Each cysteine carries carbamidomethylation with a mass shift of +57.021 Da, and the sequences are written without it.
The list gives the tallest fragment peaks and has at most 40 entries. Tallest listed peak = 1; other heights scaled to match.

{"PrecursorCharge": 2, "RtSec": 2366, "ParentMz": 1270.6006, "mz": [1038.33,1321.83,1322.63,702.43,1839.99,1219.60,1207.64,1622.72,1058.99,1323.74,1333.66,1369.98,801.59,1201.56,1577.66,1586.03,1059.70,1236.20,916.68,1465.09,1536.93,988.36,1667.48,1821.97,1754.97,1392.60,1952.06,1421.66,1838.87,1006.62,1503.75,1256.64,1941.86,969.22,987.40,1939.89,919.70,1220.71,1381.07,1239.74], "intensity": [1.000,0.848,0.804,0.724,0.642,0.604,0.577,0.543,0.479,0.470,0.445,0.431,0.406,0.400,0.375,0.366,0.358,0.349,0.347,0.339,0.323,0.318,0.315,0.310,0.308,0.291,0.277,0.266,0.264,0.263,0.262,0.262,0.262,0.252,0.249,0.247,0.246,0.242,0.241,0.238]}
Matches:
* SGVMLIGEMSDVNGSFDVLIDDAR [0.90]
Mods: none; Formula: C107H174N28O39S2; Calculated mass: 2539.1934 Da; Precursor mass error: -2.7 ppm; Share of listed intensity explained: 44%; Cleavages seen: 8 of 23; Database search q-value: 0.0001; Precursor neutral mass: 2539.187 Da; Residues the ladder does not order: S1-I6, G7-M9, S10-V12, G14-F16, I20-R24
Annotated peaks: 702.43 is y6, 801.59 is y7, 916.68 is y8, 987.40 is b10-H2O, 1201.56 is b12-H2O, 1207.64 is y11, 1219.60 is b12, 1220.71 is b12 isotope, 1321.83 is y12, 1322.63 is y12 isotope, 1333.66 is b13, 1622.72 is y15, 1838.87 is b18, 1939.89 is y18, 1952.06 is b19

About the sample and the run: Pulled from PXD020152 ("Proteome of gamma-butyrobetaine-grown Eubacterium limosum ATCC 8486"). The sample derives from Eubacterium limosum. Conditions of this sample: strain: ATCC 8486; genome: CP019962.1; material: cells; treatment: gamma-butyrobetaine as growth substrate; dose: 50 mM; medium: defined anaerobic low salt medium. Proteolytic enzyme: trypsin. The measurements were made on Orbitrap Fusion. MS2 resolution: low (0.5 m/z tolerance).